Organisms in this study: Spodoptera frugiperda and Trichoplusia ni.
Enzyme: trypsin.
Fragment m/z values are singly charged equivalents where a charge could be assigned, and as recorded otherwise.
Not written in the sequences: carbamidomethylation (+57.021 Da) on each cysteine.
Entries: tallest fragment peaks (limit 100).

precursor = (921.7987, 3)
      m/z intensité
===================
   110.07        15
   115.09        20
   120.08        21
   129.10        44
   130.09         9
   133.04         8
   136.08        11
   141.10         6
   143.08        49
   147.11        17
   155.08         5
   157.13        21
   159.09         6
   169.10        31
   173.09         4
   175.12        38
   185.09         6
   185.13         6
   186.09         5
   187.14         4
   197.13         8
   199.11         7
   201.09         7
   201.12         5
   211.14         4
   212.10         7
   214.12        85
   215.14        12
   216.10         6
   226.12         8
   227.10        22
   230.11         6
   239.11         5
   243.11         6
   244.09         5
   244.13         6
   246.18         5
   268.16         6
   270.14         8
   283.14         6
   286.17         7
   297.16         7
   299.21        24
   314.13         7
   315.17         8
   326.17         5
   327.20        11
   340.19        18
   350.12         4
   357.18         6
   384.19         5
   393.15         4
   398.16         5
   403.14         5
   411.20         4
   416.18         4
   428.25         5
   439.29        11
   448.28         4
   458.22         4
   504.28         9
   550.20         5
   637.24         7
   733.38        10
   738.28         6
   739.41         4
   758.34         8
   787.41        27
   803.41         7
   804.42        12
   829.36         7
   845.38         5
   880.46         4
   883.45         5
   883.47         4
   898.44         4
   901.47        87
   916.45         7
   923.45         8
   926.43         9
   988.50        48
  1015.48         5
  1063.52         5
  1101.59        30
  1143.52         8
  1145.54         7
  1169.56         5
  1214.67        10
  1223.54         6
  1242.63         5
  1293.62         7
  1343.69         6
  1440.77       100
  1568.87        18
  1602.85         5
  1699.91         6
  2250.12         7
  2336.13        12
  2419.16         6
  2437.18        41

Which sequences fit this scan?
AAAITSCQNFMKPEILSPATQTLDR
Reliability: secure

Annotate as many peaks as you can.
| m/z | ion |
|---|---|
| 115.09 | a2 |
| 120.08 | immonium F |
| 133.04 | immonium C(cam) |
| 141.10 | int PA-CO |
| 143.08 | b2 |
| 155.08 | int AT-H2O |
| 157.13 | int AI-CO |
| 169.10 | int PA |
| 173.09 | int AT |
| 175.12 | y1 |
| 185.09 | int SP |
| 185.13 | int AI |
| 187.14 | int IT-CO |
| 197.13 | int IT-H2O |
| 199.11 | int PE-CO |
| 201.12 | int LS |
| 212.10 | int TQ-H2O |
| 214.12 | b3 |
| 215.14 | int IT |
| 227.10 | int PE |
| 230.11 | int TQ |
| 243.11 | int QN |
| 244.13 | y4-NH3++ |
| 268.16 | int AIT-H2O |
| 270.14 | int PAT |
| 286.17 | int AIT |
| 299.21 | a4 |
| 327.20 | b4 |
| 340.19 | int PEI |
| 357.18 | int SPAT |
| 403.14 | int CQN |
| 428.25 | b5 |
| 458.22 | int QTLD |
| 504.28 | y4 |
| 550.20 | int CQNF |
| 733.38 | y6 |
| 804.42 | y7 |
| 883.47 | y8-H2O |
| 901.47 | y8 |
| 923.45 | b17-NH3++ |
| 988.50 | y9 |
| 1101.59 | y10 |
| 1214.67 | y11 |
| 1440.77 | y13 |
| 1568.87 | y14 |
| 1699.91 | y15 |
| 2336.13 | y20 |
| 2419.16 | y21-H2O |
| 2437.18 | y21 |

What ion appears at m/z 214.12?
That's b3 at m/z 214.12, in other words the first 3 residues (AAA), charge 1+.

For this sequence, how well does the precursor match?
The theoretical value, m/z 921.7983, yields a relative error of +0.4 ppm.

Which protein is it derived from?
Dolichyl-diphosphooligosaccharide--protein glycosyltransferase subunit 2 (SFRICE_017596, A0A2H1W5E4, Spodoptera frugiperda), residues 87 to 111 (not unique: other genes encoding it, 1).

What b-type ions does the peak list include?
b2, b3, b4 and b5.